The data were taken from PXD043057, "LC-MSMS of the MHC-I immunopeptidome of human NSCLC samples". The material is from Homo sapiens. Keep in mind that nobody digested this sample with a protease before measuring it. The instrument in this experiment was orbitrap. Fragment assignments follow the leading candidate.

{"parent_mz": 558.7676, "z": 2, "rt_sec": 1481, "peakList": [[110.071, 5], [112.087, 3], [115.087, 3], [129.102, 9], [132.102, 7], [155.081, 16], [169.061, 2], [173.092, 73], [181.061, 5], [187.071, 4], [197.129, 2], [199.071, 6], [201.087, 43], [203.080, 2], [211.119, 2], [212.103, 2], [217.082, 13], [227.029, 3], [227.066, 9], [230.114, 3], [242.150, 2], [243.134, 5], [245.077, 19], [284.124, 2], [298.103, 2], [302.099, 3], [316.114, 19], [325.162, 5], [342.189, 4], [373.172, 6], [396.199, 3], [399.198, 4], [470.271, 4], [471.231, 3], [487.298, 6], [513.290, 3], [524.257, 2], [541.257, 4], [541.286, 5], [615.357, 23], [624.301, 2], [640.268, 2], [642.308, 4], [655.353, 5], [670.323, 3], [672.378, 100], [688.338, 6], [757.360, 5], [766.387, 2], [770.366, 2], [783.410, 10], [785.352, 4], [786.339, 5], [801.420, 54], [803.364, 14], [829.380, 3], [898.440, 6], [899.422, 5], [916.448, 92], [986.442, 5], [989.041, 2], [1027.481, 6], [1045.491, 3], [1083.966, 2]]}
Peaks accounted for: 132.102: y1 +L; 487.298: y4 +RAQ; 615.357: y6 +GA; 672.378: y7 +G; 801.420: y8 +E; 916.448: y9 +D; 1045.491: y10 +E; 201.087: b2 +AE; 316.114: b3 +D; 786.339: b8; 242.150: y2-H2O; 243.134: y2-NH3; 470.271: y4-NH3; 655.353: y7-NH3; 783.410: y8-H2O; 898.440: y9-H2O; 899.422: y9-NH3; 1027.481: y10-H2O; 298.103: b3-H2O; 173.092: a2; 169.061: internal EG-H2O; 187.071: internal EG; 217.082: internal ED-CO; 227.066: internal ED-H2O; 245.077: internal ED; 302.099: internal DEG; 342.189: internal GGAR; 112.087: R-NH3 immonium
Best match: AEDEGGARAQL [secure]
Modified residues: none | Molecular formula: C44H73N15O19 | Precursor mass error: -0.1 ppm | Backbone bonds with an ion: 8 of 10 | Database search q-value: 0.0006 | Order not shown by the fragments: G6-A7, A9-Q10